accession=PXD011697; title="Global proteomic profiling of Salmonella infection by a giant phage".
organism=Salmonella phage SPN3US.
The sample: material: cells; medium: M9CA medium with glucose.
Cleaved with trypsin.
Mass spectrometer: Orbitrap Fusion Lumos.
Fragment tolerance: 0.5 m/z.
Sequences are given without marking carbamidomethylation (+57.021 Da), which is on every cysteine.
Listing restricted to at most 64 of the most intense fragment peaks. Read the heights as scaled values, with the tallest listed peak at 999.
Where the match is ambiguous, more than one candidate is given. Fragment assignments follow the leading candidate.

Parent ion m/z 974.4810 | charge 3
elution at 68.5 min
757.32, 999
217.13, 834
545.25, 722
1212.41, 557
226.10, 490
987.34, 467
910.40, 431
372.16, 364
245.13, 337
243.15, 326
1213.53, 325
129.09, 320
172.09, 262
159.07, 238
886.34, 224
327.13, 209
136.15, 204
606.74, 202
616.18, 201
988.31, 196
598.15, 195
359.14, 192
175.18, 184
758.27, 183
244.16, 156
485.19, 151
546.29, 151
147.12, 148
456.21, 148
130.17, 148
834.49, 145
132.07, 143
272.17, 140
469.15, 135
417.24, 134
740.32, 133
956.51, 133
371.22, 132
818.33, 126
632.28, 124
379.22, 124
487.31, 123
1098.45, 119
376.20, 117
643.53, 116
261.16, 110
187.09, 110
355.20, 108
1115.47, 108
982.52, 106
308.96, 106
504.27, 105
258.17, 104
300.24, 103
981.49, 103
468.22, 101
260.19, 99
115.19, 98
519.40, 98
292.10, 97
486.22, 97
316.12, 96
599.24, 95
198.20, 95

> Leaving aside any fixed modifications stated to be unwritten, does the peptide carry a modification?
No, none.

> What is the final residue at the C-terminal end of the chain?
It is arginine (R).

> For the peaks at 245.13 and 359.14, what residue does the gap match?
Gap 114.01: asparagine (N), residue mass 114.04.

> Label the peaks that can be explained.
immonium Y	136.15
immonium W	159.07
y1	175.18
a2	217.13
b2	245.13
b3	359.14
y6²⁺	379.22
y3	417.24
b4-H2O	469.15
b4	487.31
y4	545.25
y4 13C	546.29
y10²⁺	606.74
b5	616.18
y6-NH3	740.32
y6	757.32
y6 13C	758.27
y7	886.34
y8	987.34
y8 13C	988.31
y9-NH3	1098.45
y9	1115.47
y10	1212.41
y10 13C	1213.53

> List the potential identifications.
1. MINQEIFKDKWLYPQTEPDQQNR (secure)

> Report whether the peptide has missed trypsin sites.
The enzyme failed to cut after K8 and K10, giving a count of 2.

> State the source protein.
Uncharacterized protein (SPN3US_0029, G5DEC2), residues 1 to 23.

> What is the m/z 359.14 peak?
The ion b3 gives the peak at m/z 359.14; it corresponds to the first 3 residues (MIN), charge 1+.